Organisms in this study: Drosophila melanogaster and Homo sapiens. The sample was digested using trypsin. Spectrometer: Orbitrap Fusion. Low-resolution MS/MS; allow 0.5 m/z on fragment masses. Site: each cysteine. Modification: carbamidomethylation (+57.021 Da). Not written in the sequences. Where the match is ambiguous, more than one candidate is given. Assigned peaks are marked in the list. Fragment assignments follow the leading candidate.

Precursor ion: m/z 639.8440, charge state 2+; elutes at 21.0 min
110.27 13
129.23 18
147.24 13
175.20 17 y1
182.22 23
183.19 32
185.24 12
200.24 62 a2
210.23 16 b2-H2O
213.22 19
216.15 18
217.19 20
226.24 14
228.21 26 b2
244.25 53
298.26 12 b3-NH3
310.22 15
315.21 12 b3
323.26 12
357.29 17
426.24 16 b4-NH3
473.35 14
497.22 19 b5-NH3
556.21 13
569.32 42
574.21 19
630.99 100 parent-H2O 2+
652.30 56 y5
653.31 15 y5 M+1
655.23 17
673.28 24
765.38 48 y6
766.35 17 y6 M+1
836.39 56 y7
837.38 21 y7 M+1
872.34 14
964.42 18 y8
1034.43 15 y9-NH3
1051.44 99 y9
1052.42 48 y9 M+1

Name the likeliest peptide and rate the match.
{"QVSQALSNYLR": "almost certain"}

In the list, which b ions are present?
b2 and b3.

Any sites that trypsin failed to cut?
It has none.

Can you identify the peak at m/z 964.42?
The annotation at m/z 964.42 is y8, which stands for the last 8 residues (QALSNYLR), charge 1+.